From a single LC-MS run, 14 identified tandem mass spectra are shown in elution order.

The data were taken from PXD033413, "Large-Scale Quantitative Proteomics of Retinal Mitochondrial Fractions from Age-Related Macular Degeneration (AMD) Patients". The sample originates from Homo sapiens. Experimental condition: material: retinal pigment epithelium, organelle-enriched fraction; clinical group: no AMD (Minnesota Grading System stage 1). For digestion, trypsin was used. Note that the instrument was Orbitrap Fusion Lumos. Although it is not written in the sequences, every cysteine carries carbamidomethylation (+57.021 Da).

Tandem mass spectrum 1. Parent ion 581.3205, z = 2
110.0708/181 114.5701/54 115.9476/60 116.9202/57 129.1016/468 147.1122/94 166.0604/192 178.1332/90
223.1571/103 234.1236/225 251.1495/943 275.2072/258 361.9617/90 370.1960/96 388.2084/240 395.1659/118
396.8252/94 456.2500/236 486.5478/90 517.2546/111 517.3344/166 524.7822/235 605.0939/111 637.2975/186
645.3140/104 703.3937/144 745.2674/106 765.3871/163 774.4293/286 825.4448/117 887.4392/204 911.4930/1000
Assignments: 147.11 y1, 275.21 y2, 517.33 y4, 703.39 y6, 774.43 y7, 911.49 y8, 456.25 y8²⁺, 524.78 y9²⁺, 251.15 b2, 388.21 b3, 645.31 b6, 887.44 b8, 129.10 y1-H2O, 370.20 b3-H2O, 223.16 a2, 395.17 int HAAD, 110.07 Imm-H
Putative peptide: LHHAADLEKK (confident, 99%)

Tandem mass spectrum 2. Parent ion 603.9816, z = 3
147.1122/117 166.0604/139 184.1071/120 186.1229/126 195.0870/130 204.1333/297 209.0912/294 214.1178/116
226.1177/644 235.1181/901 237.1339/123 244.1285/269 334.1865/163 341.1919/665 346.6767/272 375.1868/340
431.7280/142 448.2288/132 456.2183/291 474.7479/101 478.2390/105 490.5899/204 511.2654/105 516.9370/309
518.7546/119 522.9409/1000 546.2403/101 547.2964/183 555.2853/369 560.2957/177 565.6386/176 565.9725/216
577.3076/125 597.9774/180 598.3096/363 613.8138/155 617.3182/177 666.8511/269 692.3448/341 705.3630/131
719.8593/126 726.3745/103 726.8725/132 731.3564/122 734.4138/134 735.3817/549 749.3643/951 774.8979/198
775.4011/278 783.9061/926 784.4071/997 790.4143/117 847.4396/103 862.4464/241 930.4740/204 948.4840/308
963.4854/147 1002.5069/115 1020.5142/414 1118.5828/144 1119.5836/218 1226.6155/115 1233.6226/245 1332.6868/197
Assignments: 147.11 y1, 204.13 y2, 341.19 y3, 456.22 y4, 555.29 y5, 692.34 y6, 346.68 y6²⁺, 749.36 y7, 375.19 y7²⁺, 862.45 y8, 431.73 y8²⁺, 1020.51 y10, 1119.58 y11, 560.30 y11²⁺, 1233.62 y12, 617.32 y12²⁺, 1332.69 y13, 666.85 y13²⁺, 490.59 y14³⁺, 783.91 y15²⁺, 522.94 y15³⁺, 565.64 y16³⁺, 244.13 b2, 478.24 b4, 577.31 b5, 790.41 b7, 847.44 b8, 948.48 b9, 474.75 b9²⁺, 1118.58 b11, 735.38 b14²⁺, 186.12 y2-H2O, 731.36 y7-H2O, 1002.51 y10-H2O, 774.90 y15-H2O²⁺, 226.12 b2-H2O, 930.47 b9-H2O, 726.37 b14-H2O²⁺, 597.98 parent-H2O³⁺, 598.31 parent-NH3³⁺, 195.09 int GH, 214.12 int VN, 235.12 int PH, 237.13 int HV, 334.19 int PHV, 448.23 int PHVN, 547.30 int PHVNV, 565.97 y16³⁺ M+1, 726.87 b14-H2O²⁺ M+1, 775.40 y15-H2O²⁺ M+1, 784.41 y15²⁺ M+1
Putative peptide: DKPHVNVGTIGHVDHGK (confident, 99%)

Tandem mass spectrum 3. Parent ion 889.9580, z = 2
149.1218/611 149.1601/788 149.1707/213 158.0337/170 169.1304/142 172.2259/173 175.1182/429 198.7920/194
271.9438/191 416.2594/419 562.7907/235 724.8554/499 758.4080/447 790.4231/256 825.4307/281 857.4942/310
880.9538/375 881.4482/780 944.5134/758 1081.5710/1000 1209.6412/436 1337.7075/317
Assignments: 175.12 y1, 416.26 y3, 758.41 y6, 857.49 y7, 944.51 y8, 1081.57 y9, 1209.64 y10, 1337.71 y11, 825.43 y14²⁺, 724.86 y12-NH3²⁺, 880.95 parent-H2O²⁺, 881.45 parent-NH3²⁺
Putative peptide: EALQQQHSVQVDQLR (confident, 99%)

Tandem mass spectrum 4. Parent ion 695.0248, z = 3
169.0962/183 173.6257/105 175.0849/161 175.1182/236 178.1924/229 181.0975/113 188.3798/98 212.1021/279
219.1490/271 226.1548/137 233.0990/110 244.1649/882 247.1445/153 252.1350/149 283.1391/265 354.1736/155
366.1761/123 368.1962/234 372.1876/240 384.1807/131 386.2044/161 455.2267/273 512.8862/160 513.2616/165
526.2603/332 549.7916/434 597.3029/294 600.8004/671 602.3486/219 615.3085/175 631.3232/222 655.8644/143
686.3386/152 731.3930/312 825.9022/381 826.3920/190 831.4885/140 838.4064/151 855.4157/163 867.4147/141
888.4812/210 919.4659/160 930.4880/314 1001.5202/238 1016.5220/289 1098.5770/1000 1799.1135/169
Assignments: 244.16 y2, 602.35 y6, 731.39 y7, 930.49 y9, 1001.52 y10, 1098.58 y11, 549.79 y11²⁺, 372.19 b5, 615.31 b8, 226.15 y2-H2O, 212.10 b3-H2O, 283.14 b4-H2O, 354.17 b5-H2O, 455.23 b6-H2O, 526.26 b7-H2O, 597.30 b8-H2O, 169.10 int AP
Putative peptide: AASAATAAPTATPAAQESGTIPK (fairly confident, 90%)

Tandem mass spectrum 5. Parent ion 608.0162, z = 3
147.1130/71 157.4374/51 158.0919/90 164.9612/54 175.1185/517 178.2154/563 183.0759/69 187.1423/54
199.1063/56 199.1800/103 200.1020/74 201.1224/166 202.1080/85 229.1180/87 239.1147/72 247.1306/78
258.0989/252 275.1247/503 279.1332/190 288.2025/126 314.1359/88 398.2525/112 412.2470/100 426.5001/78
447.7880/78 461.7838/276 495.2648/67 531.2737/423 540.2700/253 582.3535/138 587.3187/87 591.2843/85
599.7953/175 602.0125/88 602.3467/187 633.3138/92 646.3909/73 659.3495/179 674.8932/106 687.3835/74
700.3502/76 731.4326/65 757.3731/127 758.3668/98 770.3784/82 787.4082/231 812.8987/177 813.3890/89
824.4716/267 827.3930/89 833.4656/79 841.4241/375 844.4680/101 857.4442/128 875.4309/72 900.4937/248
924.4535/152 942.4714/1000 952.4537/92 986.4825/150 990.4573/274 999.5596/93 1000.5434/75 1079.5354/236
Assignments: 175.12 y1, 659.35 y6, 787.41 y7, 900.49 y8, 999.56 y9, 833.47 y15²⁺, 412.25 b7²⁺, 461.78 b8²⁺, 582.35 b10²⁺, 646.39 b11²⁺, 674.89 b12²⁺, 731.43 b13²⁺, 824.47 b15²⁺, 158.09 y1-NH3, 770.38 y7-NH3, 602.01 parent-H2O³⁺, 602.35 parent-NH3³⁺
Putative peptide: RRPLNSVVLQQGLADR (confident, 99%)

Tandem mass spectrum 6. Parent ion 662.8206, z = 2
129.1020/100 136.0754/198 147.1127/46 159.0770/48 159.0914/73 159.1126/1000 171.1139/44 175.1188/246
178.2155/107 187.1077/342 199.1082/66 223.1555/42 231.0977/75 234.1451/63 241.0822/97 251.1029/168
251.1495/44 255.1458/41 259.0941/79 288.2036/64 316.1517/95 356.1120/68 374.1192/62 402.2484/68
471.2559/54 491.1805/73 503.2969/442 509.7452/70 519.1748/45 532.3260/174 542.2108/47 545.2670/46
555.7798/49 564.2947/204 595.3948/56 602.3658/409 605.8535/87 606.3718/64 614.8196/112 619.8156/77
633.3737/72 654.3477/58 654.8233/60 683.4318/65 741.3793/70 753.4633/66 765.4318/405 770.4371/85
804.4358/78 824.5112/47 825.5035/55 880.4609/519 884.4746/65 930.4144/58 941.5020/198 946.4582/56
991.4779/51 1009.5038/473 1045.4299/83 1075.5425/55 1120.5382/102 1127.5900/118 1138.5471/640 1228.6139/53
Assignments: 175.12 y1, 288.20 y2, 402.25 y3, 503.30 y4, 602.37 y5, 765.43 y6, 880.46 y7, 1009.50 y8, 1138.55 y9, 187.11 b2, 316.15 b3, 991.48 y8-H2O, 1120.54 y9-H2O, 542.21 b5-H2O, 159.11 a2, 231.10 int EE-CO, 241.08 int EE-H2O, 259.09 int EE, 356.11 int EED-H2O, 374.12 int EED, 136.08 Imm-Y
Putative peptide: SVEEDYVTNIR (confident, 99%)

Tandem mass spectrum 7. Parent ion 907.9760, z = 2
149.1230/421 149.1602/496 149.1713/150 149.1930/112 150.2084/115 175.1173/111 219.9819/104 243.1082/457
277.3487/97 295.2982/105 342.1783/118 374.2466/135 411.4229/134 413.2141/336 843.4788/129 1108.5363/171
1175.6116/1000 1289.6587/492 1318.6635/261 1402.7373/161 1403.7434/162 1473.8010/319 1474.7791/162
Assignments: 175.12 y1, 374.25 y3, 1175.61 y10, 1289.66 y11, 1402.74 y12, 243.11 b2, 342.18 b3, 413.21 b4, 1403.74 y12 M+1
Putative peptide: NQVALNPQNTVFDAKR (fairly confident, 90%)

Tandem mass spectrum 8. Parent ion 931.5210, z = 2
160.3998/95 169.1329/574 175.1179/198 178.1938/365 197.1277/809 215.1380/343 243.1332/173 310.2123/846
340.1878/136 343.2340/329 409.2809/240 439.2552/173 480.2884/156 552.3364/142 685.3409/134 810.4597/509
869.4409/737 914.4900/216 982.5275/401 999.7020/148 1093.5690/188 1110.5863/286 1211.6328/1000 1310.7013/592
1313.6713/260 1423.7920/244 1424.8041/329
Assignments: 343.23 y3, 480.29 y4, 869.44 y8, 982.53 y9, 1110.59 y10, 1211.63 y11, 1310.70 y12, 1423.79 y13, 810.46 y15²⁺, 243.13 b2, 340.19 b3, 439.26 b4, 552.34 b5, 1093.57 y10-NH3, 215.14 a2, 169.13 int PV-CO, 197.13 int PV, 310.21 int IPV, 409.28 int PVLV, 1424.80 y13 M+1
Putative peptide: EIPVLVTQISSTNHPVK (confident, 99%)

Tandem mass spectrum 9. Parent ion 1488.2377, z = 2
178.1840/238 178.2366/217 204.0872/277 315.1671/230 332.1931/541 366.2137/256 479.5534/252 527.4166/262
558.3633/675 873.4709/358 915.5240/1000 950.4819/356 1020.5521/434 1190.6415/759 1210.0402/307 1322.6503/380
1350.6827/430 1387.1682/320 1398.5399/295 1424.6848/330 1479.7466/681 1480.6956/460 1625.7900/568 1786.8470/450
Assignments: 332.19 y3, 558.36 y5, 915.52 y8, 1625.79 y14, 873.47 b7, 1020.55 b8, 1190.64 b10, 1350.68 b11, 1322.65 b22²⁺, 315.17 y3-NH3, 1479.75 parent-NH3²⁺
Putative peptide: KFIQENIFGICPHMTEDNKDLIQGK (fairly confident, 90%)

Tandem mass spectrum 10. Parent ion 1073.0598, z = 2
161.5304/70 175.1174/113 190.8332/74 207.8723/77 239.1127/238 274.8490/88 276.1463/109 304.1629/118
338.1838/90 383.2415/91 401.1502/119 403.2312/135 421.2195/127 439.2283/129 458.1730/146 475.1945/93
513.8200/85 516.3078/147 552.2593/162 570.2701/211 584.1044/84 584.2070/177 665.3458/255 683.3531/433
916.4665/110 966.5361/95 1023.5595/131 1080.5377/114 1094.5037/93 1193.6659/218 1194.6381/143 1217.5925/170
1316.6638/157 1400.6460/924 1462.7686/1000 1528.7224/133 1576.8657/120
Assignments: 383.24 y3, 966.54 y8, 1023.56 y9, 1193.67 y11, 1462.77 y14, 239.11 b2, 338.18 b3, 439.23 b4, 570.27 b5, 683.35 b6, 421.22 b4-H2O, 552.26 b5-H2O, 665.35 b6-H2O
Putative peptide: HTVTMIPGDGIGPELMLHVK (fairly confident, 90%)

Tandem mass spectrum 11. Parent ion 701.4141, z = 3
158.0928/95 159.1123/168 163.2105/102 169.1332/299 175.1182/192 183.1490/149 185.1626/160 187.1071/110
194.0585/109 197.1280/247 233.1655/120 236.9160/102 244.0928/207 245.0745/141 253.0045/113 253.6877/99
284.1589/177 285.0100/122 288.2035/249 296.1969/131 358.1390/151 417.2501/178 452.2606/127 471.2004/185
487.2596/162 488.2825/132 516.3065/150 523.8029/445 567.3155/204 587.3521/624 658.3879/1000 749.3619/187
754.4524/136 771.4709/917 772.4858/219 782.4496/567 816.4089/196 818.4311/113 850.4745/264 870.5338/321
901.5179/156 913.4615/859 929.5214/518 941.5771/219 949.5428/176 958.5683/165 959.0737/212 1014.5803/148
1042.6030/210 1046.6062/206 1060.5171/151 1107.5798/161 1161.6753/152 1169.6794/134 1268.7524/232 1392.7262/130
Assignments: 175.12 y1, 288.20 y2, 417.25 y3, 516.31 y4, 587.35 y5, 658.39 y6, 771.47 y7, 870.53 y8, 941.58 y9, 1169.68 y11, 1268.75 y12, 958.57 y18²⁺, 187.11 b2, 284.16 b3, 1161.68 b11, 158.09 y1-NH3, 754.45 y7-NH3, 901.52 y17-NH3²⁺, 159.11 a2, 169.13 int PV-CO, 197.13 int PV, 296.20 int PVV, 452.26 int VSHK, 959.07 y18²⁺ M+1
Putative peptide: VSPVVSHKVDLAVLAAVEIR (confident, 99%)
Likely also present: RTVAAPSVFIFPPSDEQLK, 3+, precursor 701.38. Ions: 782.45 b8, 816.41 y7, 913.46 y8, 929.52 b9, 1042.60 b10

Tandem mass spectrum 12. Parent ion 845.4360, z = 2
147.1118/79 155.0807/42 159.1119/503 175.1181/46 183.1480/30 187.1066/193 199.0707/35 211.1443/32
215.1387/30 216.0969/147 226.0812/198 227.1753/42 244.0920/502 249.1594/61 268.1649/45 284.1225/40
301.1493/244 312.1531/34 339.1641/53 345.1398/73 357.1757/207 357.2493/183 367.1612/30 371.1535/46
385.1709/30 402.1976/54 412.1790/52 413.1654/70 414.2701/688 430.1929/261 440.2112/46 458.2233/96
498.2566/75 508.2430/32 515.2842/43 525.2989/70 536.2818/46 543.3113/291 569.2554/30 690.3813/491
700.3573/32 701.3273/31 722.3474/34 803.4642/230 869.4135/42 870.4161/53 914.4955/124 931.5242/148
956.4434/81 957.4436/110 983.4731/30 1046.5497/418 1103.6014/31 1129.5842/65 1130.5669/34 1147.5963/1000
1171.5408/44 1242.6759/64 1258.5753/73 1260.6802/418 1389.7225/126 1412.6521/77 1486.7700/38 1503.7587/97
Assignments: 147.11 y1, 357.25 y3, 414.27 y4, 543.31 y5, 690.38 y6, 803.46 y7, 931.52 y8, 1046.55 y9, 1147.60 y10, 1260.68 y11, 1389.72 y12, 1503.76 y13, 187.11 b2, 301.15 b3, 430.19 b4, 525.30 y5-H2O, 914.50 y8-NH3, 1129.58 y10-H2O, 1130.57 y10-NH3, 1242.68 y11-H2O, 284.12 b3-NH3, 412.18 b4-H2O, 413.17 b4-NH3, 983.47 b9-NH3, 1412.65 b13-H2O, 159.11 a2, 402.20 a4, 155.08 int GP, 183.15 int PL-CO, 211.14 int PL, 215.14 int LT, 216.10 int NE-CO, 226.08 int NE-H2O, 244.09 int NE, 268.16 int GPL, 339.16 int NEL-H2O, 345.14 int TDQ, 357.18 int NEL, 458.22 int NELT
Putative peptide: SVNELTDQIFEGPLK (confident, 99%)

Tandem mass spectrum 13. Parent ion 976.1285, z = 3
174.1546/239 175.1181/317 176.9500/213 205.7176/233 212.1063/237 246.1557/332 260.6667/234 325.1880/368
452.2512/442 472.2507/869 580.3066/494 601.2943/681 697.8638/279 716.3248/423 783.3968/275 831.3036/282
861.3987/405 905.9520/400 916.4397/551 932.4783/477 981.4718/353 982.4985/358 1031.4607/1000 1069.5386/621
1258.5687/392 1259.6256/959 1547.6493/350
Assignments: 175.12 y1, 246.16 y2, 472.25 y4, 601.29 y5, 716.32 y6, 916.44 y8, 1031.46 y9, 1258.57 y11, 1547.65 y13, 981.47 b8
Putative peptide: YPNKYESVIATLCENLDSLDEPEAR (fairly confident, 90%)

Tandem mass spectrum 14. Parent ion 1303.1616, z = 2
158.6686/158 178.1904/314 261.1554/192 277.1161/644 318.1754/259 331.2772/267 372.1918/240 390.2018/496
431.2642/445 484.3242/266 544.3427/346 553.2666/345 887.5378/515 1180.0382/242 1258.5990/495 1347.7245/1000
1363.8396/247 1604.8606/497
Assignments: 261.16 y2, 318.18 y3, 431.26 y4, 544.34 y5, 887.54 y8, 1347.72 y12, 1604.86 y14, 277.12 b2, 390.20 b3, 553.27 b4, 1258.60 b10, 372.19 b3-H2O
Putative peptide: EFIYYADVKEPESFPFVILGNK (fairly confident, 90%)